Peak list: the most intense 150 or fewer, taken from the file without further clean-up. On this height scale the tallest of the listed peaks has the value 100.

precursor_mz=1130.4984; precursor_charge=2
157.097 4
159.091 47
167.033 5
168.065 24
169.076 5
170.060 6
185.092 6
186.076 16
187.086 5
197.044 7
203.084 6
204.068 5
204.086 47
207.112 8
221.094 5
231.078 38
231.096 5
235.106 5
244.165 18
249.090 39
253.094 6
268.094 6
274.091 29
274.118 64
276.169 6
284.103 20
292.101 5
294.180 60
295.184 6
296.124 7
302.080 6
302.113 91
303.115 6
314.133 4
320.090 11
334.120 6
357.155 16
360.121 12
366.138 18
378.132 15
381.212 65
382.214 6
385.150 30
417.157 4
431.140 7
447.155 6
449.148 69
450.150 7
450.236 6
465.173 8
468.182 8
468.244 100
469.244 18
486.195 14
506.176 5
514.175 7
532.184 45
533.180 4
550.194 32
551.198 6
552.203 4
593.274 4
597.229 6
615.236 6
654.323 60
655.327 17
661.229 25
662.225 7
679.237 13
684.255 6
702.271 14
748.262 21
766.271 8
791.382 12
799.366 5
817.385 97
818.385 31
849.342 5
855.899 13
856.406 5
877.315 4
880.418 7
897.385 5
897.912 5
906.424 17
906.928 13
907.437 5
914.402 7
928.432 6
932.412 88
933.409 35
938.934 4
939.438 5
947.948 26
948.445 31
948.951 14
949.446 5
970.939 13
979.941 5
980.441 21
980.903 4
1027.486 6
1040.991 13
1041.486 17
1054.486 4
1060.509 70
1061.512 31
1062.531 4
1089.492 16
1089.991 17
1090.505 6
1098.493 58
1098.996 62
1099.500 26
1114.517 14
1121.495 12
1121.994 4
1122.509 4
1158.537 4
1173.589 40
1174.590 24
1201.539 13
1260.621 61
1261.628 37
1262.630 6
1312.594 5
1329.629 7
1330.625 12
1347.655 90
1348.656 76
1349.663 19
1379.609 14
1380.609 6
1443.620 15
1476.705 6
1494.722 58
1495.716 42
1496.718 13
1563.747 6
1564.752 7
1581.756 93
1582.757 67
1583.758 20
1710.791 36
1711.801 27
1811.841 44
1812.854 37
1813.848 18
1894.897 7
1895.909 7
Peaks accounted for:
y2 +FK	294.18
y3 +S	381.21
y4 +S	468.24
y5 +W	654.32
y6 +Y	817.39
y7 +D	932.41
y8 +K	1060.51
y9 +L	1173.59
y10 +S	1260.62
y11 +S	1347.66
y12 +F	1494.72
y13 +S	1581.76
y13++	791.38
y14 +E	1710.79
y14++	855.90
y15 +T	1811.84
y15++	906.42
y16++ +M(+15.99)	979.94
b2 +DW	302.11
b3 +M(+15.99)	449.15
b4 +T	550.19
b5 +E	679.24
b6 +S	766.27
y2-H2O	276.17
y4-H2O	450.24
y7-H2O	914.40
y11-NH3	1330.63
y12-H2O	1476.71
y13-H2O	1563.75
y15-NH3++	897.91
y16-CH4SO++	947.95
y16-H2O++	970.94
b2-H2O	284.10
b3-CH4SO	385.15
b3-H2O	431.14
b4-CH4SO	486.20
b4-H2O	532.18
b5-CH4SO	615.24
b5-H2O	661.23
b6-CH4SO	702.27
b6-H2O	748.26
b7-CH4SO	849.34
b12-CH4SO	1379.61
a2	274.12
prec-CH4SO++	1098.49
prec-H2O++	1121.50
int(SF-CO)	207.11
int(M(+15.99)T-CO)	221.09
int(M(+15.99)T-H2O)	231.08
int(TE)	231.10
int(SF)	235.11
int(M(+15.99)T)	249.09
int(WM(+15.99))	334.12
int(M(+15.99)TE-H2O)	360.12
int(M(+15.99)TE)	378.13
int(DYW)	465.17
int(DYWS)	552.20
int(KDYW)	593.27
Imm-W	159.09
y2 isotope	295.18
b2 isotope	303.12
y3 isotope	382.21
b3 isotope	450.15
y4 isotope	469.24
b4 isotope	551.20
y5 isotope	655.33
y6 isotope	818.39
y14++ isotope	856.41
y15++ isotope	906.93
y15++ 2nd isotope	907.44
y7 isotope	933.41
y16-CH4SO++ isotope	948.45
y16-CH4SO++ 2nd isotope	948.95
y16-CH4SO++ 3rd isotope	949.45
y8 isotope	1061.51
prec-CH4SO++ isotope	1099.00
prec-CH4SO++ 2nd isotope	1099.50
prec-H2O++ isotope	1121.99
y9 isotope	1174.59
y10 isotope	1261.63
y10 2nd isotope	1262.63
y11 isotope	1348.66
y11 2nd isotope	1349.66
b12-CH4SO isotope	1380.61
y12 isotope	1495.72
y12 2nd isotope	1496.72
y13-H2O isotope	1564.75
y13 isotope	1582.76
y13 2nd isotope	1583.76
y14 isotope	1711.80
y15 isotope	1812.85
y15 2nd isotope	1813.85
Best hit: DWM(+15.99)TESFSSLKDYWSSFK (firm)
PTMs: oxidation on M3
Formula: C104H142N22O33S
Calculated monoisotopic mass: 2258.9830 Da
Share of listed intensity explained: 83%
Bond coverage: 15 of 17
Measured neutral mass: 2258.982 Da

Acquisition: Proteins were proteolysed with trypsin.